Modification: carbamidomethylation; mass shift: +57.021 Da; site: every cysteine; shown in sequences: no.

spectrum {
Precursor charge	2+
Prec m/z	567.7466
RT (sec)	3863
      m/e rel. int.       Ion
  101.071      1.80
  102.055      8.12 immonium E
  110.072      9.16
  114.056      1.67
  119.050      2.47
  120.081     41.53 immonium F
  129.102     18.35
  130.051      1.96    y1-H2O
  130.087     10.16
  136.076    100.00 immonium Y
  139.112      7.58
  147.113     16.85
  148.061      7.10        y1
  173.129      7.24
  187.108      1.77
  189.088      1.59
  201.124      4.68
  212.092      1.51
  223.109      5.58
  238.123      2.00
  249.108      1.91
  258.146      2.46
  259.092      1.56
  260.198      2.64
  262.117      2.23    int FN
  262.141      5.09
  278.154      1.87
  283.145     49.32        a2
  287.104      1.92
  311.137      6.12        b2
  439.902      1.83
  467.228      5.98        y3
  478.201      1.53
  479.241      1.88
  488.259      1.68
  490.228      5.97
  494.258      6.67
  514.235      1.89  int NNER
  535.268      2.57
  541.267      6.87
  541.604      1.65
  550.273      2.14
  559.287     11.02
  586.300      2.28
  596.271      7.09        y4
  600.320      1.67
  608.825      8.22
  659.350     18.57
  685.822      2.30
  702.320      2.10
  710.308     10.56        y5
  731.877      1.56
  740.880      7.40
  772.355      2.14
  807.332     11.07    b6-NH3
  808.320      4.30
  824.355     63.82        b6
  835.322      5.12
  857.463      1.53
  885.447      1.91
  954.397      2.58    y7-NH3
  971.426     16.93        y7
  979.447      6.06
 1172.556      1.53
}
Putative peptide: YFNNERYE 99%
Calculated monoisotopic mass: 1133.4778 Da
Mass error: +0.8 ppm
Intensity explained: 60%
Source protein: Iron-sulfur clusters transporter ABCB7, mitochondrial (ABCB7, O75027)
Location: 345-352
Measured neutral mass: 1133.479 Da
Order taken from the database: none

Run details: The sample analysed here came from Homo sapiens. Sample conditions: method: Q Exactive, LC-MS/MS. Fragmentation: HCD.